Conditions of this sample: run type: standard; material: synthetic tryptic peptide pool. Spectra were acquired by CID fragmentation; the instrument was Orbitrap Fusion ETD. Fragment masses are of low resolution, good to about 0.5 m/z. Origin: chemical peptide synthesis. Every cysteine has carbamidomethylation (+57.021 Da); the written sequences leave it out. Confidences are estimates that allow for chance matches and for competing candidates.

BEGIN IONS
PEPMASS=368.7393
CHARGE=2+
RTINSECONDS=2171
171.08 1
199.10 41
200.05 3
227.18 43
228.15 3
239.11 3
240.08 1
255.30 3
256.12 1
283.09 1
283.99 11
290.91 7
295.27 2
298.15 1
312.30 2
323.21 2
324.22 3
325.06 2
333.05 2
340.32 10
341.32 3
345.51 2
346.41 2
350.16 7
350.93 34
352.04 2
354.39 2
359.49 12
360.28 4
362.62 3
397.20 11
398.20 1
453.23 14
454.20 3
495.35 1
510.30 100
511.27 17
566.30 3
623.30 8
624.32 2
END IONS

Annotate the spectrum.
283.99 is y3 | 397.20 is y4 | 510.30 is y5 | 623.30 is y6 | 227.18 is b2 | 340.32 is b3 | 453.23 is b4 | 199.10 is a2 or y4++ | 359.49 is p-H2O++ | 398.20 is y4 iso1 | 454.20 is b4 iso1 | 511.27 is y5 iso1 | 624.32 is y6 iso1

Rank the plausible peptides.
LLLLHGA
Match confidence: 0.99

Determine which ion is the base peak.
You are looking at y5 at m/z 510.30, which corresponds to the last 5 residues (LLHGA), charge 1+.

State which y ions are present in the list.
y3, y4, y5 and y6.

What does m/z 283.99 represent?
m/z 283.99 is identified as y3, representing the last 3 residues (HGA), charge 1+.

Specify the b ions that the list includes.
b2, b3 and b4.